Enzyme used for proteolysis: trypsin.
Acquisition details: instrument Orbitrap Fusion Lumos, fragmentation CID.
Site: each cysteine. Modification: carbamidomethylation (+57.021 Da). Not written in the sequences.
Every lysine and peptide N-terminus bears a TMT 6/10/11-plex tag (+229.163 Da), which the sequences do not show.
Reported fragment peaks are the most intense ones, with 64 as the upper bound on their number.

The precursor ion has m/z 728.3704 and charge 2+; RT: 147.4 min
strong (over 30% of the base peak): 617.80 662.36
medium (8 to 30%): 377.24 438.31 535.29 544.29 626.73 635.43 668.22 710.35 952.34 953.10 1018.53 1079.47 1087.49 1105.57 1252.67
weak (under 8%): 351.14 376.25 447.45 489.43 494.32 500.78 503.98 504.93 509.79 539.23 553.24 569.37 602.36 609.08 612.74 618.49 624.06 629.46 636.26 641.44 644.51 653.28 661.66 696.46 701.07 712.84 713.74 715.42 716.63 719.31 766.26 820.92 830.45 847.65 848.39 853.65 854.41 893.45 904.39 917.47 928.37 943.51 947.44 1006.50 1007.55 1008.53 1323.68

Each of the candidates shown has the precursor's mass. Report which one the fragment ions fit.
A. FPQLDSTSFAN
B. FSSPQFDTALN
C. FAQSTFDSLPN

A - FPQLDSTSFAN. Series b and y, matched ions: 12 for A, 3 for B and 3 for C.

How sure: 99%
Labelled peaks:
ion	m/z
y(5)+	539.23
y(8)+	854.41
y(10)+	1079.47
b(1)+	377.24
b(3)+	602.36
b(4)+	715.42
b(5)+	830.45
b(6)+	917.47
b(7)+	1018.53
b(8)+	1105.57
b(9)+	1252.67
b(10)+	1323.68